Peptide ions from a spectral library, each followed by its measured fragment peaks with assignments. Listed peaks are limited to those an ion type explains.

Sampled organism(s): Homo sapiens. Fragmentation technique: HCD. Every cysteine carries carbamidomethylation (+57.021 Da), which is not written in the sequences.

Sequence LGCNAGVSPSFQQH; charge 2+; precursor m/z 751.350
101.072 46 imm Q
110.072 278 imm H
120.081 97 imm F
133.043 227 imm C(cam)
156.077 416 y1
266.125 43 y2-H2O
267.109 110 y2-NH3
275.081 109 internal CN
331.144 197 b3
346.117 55 internal CNA
394.182 45 y3-H2O
395.169 110 y3-NH3
403.138 119 internal GCNA
412.195 116 y3
428.161 107 b4-NH3
499.198 149 b5-NH3
516.224 180 b5
588.277 109 internal PSFQQ
646.294 57 y5
655.284 127 b7-NH3
743.348 796 y6
830.379 999 y7
929.444 121 y8
986.469 608 y9
1057.498 148 y10
1171.549 51 y11
Reliability: 90%